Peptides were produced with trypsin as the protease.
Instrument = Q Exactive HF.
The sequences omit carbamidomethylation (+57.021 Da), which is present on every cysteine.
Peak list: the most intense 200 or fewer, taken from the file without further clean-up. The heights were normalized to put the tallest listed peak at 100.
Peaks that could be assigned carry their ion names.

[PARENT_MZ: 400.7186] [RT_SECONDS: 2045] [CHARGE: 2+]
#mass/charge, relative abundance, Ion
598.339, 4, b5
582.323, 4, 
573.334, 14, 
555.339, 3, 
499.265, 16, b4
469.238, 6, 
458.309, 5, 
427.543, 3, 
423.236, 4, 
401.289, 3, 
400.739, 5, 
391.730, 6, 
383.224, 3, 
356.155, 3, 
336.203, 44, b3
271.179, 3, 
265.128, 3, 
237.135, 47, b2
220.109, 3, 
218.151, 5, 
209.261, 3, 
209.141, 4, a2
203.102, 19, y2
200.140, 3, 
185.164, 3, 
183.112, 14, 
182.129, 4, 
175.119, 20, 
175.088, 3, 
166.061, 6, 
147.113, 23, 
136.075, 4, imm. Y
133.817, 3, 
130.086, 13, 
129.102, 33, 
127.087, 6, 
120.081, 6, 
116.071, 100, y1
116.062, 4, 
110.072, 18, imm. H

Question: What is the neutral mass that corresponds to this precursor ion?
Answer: By the relation M = (m/z − 1.00728) × 2, M is 799.423 Da.

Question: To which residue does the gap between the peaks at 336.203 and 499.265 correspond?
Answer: The gap comes to 163.062. The residue that fits is tyrosine (Y), residue mass 163.063.

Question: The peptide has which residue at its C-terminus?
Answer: Proline (P).

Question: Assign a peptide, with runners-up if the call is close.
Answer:
- VHVYVSP (high, 95%)

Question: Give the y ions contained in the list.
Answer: y1 and y2.

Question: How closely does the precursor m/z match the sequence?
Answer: theoretical_mz=400.7187; error=-0.2 ppm.

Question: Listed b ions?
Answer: b2, b3, b4 and b5.